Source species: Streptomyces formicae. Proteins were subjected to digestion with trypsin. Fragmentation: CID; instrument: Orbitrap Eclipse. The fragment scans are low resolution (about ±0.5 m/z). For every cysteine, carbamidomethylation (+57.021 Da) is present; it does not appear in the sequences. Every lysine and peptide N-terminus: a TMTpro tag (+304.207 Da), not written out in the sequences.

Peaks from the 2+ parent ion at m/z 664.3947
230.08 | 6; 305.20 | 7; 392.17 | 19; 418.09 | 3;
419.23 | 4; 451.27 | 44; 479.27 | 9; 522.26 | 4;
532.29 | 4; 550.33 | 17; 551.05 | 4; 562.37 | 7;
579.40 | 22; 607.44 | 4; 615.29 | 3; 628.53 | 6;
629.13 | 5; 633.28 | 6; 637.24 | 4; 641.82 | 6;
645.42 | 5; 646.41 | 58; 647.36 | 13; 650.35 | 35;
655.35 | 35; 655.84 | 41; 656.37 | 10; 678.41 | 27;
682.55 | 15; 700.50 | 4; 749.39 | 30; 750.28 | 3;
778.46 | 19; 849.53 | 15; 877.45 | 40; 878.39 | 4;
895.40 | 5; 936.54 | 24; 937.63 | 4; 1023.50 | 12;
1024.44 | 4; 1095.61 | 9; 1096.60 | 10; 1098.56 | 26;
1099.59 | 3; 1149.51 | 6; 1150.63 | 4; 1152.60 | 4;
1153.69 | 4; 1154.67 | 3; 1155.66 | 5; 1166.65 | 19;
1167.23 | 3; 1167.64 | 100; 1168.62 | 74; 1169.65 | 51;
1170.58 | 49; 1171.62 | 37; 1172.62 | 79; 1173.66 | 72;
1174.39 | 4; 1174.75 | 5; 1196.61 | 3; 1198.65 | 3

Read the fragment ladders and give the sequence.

Taking the precursor at m/z 664.3947 with its charge of 2+, we get a neutral mass of 1326.775 Da.

y ions read from the C-terminal end; the starting point is water plus a proton (19.018):
y2 579.40: +560.38 = a gap, perhaps K(+304.21) + Q
y3 650.35: +70.95 = A
y4 778.46: +128.11 = Q
y5 849.53: +71.07 = A
y6 936.54: +87.01 = S
Step from the last y ion to MH+: 391.24 = S with the terminal +304.21

The b series goes from the N-terminus, and its starting value is a proton (1.007):
b1 392.17: +391.16 = S with the terminal +304.21
b2 479.27: +87.10 = S
b3 550.33: +71.06 = A
b4 678.41: +128.08 = Q
b5 749.39: +70.98 = A
b6 877.45: +128.06 = Q
Step from the final b ion to the whole peptide (MH+ - H2O): 432.32 = K(+304.21)

The matched sequence, SSAQAQK, has a theoretical mass of 1326.775 Da.

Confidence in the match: 99%
Peaks accounted for: 579.40 -> y2, 650.35 -> y3, 778.46 -> y4, 849.53 -> y5, 936.54 -> y6, 392.17 -> b1, 479.27 -> b2, 550.33 -> b3, 678.41 -> b4, 749.39 -> b5, 877.45 -> b6, 562.37 -> y2-17, 532.29 -> b3-18, 522.26 -> a3, 451.27 -> y1 or a2, 655.84 -> parent-18^2, 750.28 -> b5+i, 878.39 -> b6+i, 937.63 -> y6+i